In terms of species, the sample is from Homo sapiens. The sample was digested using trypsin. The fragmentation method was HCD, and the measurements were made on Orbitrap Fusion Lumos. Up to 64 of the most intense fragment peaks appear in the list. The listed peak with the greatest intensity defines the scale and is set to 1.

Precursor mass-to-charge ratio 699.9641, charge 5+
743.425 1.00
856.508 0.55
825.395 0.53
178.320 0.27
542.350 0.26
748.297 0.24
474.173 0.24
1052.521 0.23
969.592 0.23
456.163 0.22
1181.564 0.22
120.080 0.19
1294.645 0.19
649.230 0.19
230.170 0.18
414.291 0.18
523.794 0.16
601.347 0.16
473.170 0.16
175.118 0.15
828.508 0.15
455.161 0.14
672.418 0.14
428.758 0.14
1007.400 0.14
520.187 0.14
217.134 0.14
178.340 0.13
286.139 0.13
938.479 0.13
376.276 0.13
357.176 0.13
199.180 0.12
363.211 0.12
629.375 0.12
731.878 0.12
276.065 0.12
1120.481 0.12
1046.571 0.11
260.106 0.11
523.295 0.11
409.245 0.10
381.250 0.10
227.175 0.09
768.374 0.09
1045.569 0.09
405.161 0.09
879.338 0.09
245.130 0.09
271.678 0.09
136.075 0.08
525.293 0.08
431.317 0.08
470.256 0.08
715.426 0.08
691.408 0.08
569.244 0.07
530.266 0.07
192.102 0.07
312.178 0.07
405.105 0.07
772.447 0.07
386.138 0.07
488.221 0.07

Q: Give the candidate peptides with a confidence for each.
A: (tmt)-ALQSNIIPFC(cam)DEVMQLLLENLGNENVHR, 0.99

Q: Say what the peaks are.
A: 175.118 = y1 | 312.178 = y2 | 525.293 = y4 | 768.374 = y6 | 825.395 = y7 | 938.479 = y8 | 1052.521 = y9 | 1181.564 = y10 | 1294.645 = y11 | 414.291 = b2 | 542.350 = b3 | 743.425 = b5 | 856.508 = b6 | 969.592 = b7 | 715.426 = a5 | 828.508 = a6 | 199.180 = int(II-CO) | 217.134 = int(PF-CO) | 227.175 = int(II) | 245.130 = int(PF) | 260.106 = int(MQ) | 276.065 = int(C(cam)D) | 357.176 = int(LEN) | 405.105 = int(C(cam)DE) | 405.161 = int(PFC(cam)) | 520.187 = int(PFC(cam)D) | 649.230 = int(PFC(cam)DE) | 748.297 = int(PFC(cam)DEV) | 120.080 = imm(F) | 230.170 = whole tag

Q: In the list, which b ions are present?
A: b2, b3, b5, b6 and b7.

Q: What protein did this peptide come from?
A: Importin subunit beta-1 (KPNB1, Q14974), residues 680 to 707.

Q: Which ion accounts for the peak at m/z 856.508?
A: m/z 856.508 is assigned as b6, that is, the first 6 residues (ALQSNI), charge 1+.

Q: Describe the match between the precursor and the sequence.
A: The deviation from the calculated m/z of 699.9643 is -0.3 ppm.